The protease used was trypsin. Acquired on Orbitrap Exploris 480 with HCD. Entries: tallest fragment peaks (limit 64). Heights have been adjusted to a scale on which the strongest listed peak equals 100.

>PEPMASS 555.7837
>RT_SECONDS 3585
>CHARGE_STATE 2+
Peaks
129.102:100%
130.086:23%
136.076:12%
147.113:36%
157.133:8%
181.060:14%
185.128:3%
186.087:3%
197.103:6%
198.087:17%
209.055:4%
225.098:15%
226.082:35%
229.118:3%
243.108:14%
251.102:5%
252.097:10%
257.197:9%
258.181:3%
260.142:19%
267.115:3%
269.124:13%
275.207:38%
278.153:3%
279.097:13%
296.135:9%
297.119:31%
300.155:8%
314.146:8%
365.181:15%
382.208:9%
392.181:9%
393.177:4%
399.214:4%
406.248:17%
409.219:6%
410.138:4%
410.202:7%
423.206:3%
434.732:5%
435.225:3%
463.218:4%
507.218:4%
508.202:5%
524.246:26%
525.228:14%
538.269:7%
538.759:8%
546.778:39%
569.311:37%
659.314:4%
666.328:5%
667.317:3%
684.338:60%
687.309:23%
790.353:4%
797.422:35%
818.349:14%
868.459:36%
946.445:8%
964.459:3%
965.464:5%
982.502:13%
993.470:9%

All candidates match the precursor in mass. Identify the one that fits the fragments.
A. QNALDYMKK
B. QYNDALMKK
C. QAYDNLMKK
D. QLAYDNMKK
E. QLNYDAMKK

Option A. Count the b and y ions that match: 13 for A, 5 for B, 5 for C, 5 for D and 5 for E.

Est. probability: 99%
Fragment ions:
129.102,y1-18
130.086,y1-17
136.076,Imm-Y
147.113,y1
157.133,internal-AL-28
185.128,internal-AL
186.087,internal-NA
225.098,b2-18
226.082,b2-17
229.118,internal-LD
243.108,b2
251.102,internal-DY-28
257.197,y2-18
258.181,y2-17
260.142,internal-MK
275.207,y2
279.097,internal-DY
296.135,b3-18
297.119,b3-17
300.155,internal-ALD
314.146,b3
392.181,internal-LDY
399.214,y6^2+
406.248,y3
409.219,b4-18
410.138,internal-DYM
410.202,b4-17
423.206,internal-YMK
434.732,y7^2+
463.218,internal-ALDY
524.246,b5-18
525.228,b5-17
546.778,precursor-18^2+
569.311,y4
666.328,y5-18
667.317,y5-17
684.338,y5
687.309,b6-18
797.422,y6
818.349,b7-18
868.459,y7
946.445,b8-18
964.459,b8
982.502,y8